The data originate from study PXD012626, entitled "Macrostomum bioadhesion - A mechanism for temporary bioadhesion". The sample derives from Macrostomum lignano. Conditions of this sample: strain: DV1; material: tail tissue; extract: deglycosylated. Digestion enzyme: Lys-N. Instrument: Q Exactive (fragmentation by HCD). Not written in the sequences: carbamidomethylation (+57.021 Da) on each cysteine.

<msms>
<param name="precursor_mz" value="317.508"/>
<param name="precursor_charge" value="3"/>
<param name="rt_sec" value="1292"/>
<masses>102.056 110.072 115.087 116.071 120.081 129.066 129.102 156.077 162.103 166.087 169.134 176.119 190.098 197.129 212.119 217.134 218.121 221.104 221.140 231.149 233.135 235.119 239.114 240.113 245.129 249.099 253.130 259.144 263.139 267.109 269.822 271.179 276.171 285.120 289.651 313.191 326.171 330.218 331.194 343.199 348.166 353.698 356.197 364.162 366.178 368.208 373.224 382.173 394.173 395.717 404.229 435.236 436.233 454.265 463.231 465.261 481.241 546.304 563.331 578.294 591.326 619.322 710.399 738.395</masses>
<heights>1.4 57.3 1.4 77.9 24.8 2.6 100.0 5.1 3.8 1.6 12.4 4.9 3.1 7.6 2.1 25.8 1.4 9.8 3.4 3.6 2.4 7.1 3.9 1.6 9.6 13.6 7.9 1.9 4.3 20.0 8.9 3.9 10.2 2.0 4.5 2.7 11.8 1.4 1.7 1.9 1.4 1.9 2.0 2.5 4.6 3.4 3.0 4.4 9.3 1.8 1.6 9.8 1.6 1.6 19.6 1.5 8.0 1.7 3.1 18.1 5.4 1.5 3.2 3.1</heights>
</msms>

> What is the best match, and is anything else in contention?
PFKPVEHP
Est. probability: 0.99

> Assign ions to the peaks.
102.056 imm(E), 110.072 imm(H), 116.071 y1, 120.081 imm(F), 169.134 int PV-CO, 197.129 int PV, 217.134 a2, 235.119 y2-H2O, 239.114 int EH-CO, 245.129 b2, 249.099 int EH-H2O, 253.130 y2, 267.109 int EH, 276.171 b5-H2O 2+, 289.651 y5 2+, 326.171 int PVE, 348.166 int VEH-H2O, 353.698 y6 2+, 356.197 b3-NH3, 364.162 y3-H2O, 366.178 int VEH, 373.224 b3, 382.173 y3, 454.265 int KPVE, 463.231 y4-H2O, 481.241 y4, 578.294 y5

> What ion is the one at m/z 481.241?
The annotation at m/z 481.241 is y4, which stands for the last 4 residues (VEHP), charge 1+.

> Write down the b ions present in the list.
b2 and b3.

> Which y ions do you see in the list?
y1, y2, y3, y4, y5 and y6.

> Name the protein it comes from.
Uncharacterized protein (BOX15_Mlig014215g1, A0A267EQK6), residues 2 to 9; the same sequence is also encoded elsewhere (other genes: 1).